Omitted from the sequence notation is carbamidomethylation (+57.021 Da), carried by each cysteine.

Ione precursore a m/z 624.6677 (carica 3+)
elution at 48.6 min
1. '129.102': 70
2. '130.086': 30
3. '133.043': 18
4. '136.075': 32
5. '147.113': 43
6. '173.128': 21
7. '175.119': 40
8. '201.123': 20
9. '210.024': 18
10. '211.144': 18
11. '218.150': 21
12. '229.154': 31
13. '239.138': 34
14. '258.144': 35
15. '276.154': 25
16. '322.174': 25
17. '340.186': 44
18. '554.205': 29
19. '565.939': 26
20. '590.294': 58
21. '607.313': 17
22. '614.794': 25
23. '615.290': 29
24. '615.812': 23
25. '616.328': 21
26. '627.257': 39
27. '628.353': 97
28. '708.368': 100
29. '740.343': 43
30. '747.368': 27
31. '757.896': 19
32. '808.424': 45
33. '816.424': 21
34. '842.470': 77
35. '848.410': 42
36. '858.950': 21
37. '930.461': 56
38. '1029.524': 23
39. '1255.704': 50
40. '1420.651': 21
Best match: [Acetyl]-LTTVCPTSKPQTQGLAK
Est. probability: 90%
Calculated mass: 1870.9822 Da
Mass error: -0.5 ppm
Share of listed intensity explained: 50%
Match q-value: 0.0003
Protein's organism: Mus musculus
Neutral mass: 1870.981 Da
Annotated peaks:
- y1-H2O, 129.102
- y1-NH3, 130.086
- immonium C(cam), 133.043
- y1, 147.113
- y2-NH3, 201.123
- y2, 218.150
- a2, 229.154
- b2-H2O, 239.138
- b3-H2O, 340.186
- y12^2+, 628.353
- y13^2+, 708.368
- y14^2+, 757.896
- y15^2+, 808.424
- y8, 842.470
- y16^2+, 858.950
- y12, 1255.704

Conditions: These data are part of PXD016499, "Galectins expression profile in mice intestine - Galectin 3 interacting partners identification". The sample is from Mus musculus. Cleavage enzyme: trypsin. Fragmentation by HCD.